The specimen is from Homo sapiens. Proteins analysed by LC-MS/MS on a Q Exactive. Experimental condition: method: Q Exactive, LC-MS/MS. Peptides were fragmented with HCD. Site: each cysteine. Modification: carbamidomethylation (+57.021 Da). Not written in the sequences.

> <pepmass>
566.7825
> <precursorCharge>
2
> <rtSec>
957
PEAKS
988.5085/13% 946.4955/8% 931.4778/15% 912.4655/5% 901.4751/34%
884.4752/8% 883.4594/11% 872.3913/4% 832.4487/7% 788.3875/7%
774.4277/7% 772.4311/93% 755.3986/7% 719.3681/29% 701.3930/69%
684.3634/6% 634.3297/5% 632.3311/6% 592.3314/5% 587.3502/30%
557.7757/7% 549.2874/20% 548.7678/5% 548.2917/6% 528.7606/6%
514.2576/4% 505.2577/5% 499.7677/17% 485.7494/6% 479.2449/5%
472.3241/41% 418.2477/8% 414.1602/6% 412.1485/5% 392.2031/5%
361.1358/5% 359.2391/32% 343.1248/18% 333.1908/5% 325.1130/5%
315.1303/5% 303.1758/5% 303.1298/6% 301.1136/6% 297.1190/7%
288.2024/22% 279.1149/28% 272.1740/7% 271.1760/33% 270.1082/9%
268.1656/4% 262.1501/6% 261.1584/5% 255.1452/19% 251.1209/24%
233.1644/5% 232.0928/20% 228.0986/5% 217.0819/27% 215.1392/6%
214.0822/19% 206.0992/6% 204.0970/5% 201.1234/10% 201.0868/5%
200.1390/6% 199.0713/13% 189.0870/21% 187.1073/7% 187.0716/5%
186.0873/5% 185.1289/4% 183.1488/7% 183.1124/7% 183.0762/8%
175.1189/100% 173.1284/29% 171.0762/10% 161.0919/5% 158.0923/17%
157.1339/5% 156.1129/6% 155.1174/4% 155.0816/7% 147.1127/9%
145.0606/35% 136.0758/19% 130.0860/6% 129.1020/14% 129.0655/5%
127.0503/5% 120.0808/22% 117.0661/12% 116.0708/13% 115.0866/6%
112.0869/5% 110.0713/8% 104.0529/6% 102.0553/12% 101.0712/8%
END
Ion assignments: y(1) +R (175.12); y(2) +L (288.20); y(3) +A (359.24); y(4) +L (472.32); y(5) +D (587.35); y(6) +N (701.39); y(7) +A (772.43); y(8) +E (901.48); y(9) +S (988.51); b(2) +SG (145.06); b(3) +S (232.09); b(4) +E (361.14); y(1)-NH3 (158.09); y(2)-NH3 (271.18); y(6)-NH3 (684.36); y(7)-NH3 (755.40); y(8)-H2O (883.46); y(9)-H2O(2+) (485.75); y(10)-H2O(2+) (514.26); b(2)-H2O (127.05); b(3)-H2O (214.08); b(4)-H2O (343.12); b(5)-H2O (414.16); a(2) (117.07); a(3) (204.10); p-H2O(2+) (557.78); int. LA-CO (157.13); int. EA-H2O (183.08); int. LA (185.13); int. AN (186.09); int. SE-CO (189.09); int. SE-H2O (199.07); int. EA (201.09); int. SE (217.08); int. EAN-H2O (297.12); int. AND (301.11); int. EAN (315.13); E immonium (102.06); R-NH3 immonium (112.09)
First choice: SGSEANDLALR
Confidence: 0.99
Alternatives: -
Calculated monoisotopic mass: 1131.5520 Da; Precursor mass error: -1.4 ppm; Backbone bonds with an ion: 9 of 10; Order not shown by the fragments: S1-G2